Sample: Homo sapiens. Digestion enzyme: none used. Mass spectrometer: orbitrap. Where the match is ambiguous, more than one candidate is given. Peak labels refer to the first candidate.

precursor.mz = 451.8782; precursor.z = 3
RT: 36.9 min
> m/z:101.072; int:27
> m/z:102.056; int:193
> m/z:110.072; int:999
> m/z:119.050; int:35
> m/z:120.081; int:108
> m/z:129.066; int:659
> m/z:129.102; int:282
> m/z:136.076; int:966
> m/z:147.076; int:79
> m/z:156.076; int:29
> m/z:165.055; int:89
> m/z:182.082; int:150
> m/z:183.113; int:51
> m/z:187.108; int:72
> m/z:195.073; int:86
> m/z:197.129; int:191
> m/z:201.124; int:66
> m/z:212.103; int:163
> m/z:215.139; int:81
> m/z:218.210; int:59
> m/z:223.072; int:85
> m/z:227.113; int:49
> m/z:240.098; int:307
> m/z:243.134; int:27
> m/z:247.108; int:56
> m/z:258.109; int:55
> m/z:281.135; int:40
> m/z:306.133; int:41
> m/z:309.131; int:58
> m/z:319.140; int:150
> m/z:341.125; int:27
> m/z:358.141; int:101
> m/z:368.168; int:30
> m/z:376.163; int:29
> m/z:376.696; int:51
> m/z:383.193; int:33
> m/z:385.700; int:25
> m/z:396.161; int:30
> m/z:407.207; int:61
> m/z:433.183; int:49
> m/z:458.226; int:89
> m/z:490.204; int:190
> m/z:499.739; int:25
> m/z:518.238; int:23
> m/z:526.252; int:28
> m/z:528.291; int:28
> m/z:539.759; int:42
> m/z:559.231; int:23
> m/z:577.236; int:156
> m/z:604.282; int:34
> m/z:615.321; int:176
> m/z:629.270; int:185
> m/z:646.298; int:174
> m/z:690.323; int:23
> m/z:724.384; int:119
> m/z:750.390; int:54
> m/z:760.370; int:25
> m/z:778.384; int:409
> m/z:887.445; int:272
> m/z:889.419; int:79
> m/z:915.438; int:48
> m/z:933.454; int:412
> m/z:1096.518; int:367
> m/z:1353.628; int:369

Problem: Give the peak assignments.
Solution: 182.082 y1 +Y, 319.140 y2 +H, 376.163 y3 +G, 433.183 y4 +G, 490.204 y5 +G, 577.236 y6 +S, 690.323 y7 +L, 933.454 y9 +SR, 1096.518 y10 +Y, 258.109 b2 +EQ, 559.231 y6-H2O, 915.438 y9-H2O, 458.226 y9-H2O++, 539.759 y10-H2O++, 604.282 y11-NH3++, 240.098 b2-H2O, 646.298 b5-H2O, 760.370 b6-NH3, 102.056 a1, 1353.628 parent, 183.113 internal LS-H2O, 201.124 internal LS, 309.131 internal GGGH, 407.207 internal YSR, 101.072 immonium Q, 110.072 immonium H, 136.076 immonium Y

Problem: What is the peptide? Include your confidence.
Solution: EQYSRLSGGGHY (confidence 99%)